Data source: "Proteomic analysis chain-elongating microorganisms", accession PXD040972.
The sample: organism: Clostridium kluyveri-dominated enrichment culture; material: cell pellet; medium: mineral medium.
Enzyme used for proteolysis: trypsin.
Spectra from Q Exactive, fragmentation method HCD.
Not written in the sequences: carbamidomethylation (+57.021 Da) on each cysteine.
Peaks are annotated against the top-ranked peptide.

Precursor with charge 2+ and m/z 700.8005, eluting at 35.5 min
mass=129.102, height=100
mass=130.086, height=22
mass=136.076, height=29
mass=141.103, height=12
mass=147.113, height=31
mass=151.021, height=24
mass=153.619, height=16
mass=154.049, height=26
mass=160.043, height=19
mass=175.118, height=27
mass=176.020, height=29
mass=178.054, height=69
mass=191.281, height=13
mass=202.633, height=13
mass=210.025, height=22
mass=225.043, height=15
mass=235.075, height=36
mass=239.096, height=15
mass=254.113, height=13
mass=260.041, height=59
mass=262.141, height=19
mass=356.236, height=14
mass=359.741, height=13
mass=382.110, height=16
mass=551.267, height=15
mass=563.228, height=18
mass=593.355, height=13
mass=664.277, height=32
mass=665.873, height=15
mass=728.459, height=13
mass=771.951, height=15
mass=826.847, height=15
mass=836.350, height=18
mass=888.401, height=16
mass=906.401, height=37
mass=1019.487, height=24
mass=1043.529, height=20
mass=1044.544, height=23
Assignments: [(129.102, "y1-H2O"), (130.086, "y1-NH3"), (147.113, "y1"), (235.075, "b2"), (262.141, "y2"), (382.110, "b3"), (563.228, "y5"), (664.277, "y6"), (888.401, "y8-H2O"), (906.401, "y8"), (1019.487, "y9")]
Peptide candidates: {"SM[+15.9949]M[+15.9949]IEITGDEDK": "very strong"}
Modifications: oxidation on M2 and oxidation on M3; Calculated mass: 1399.5847 Da; Explained intensity: 38%; Residues the ladder does not order: S1-M2, E5-I6, G8-E10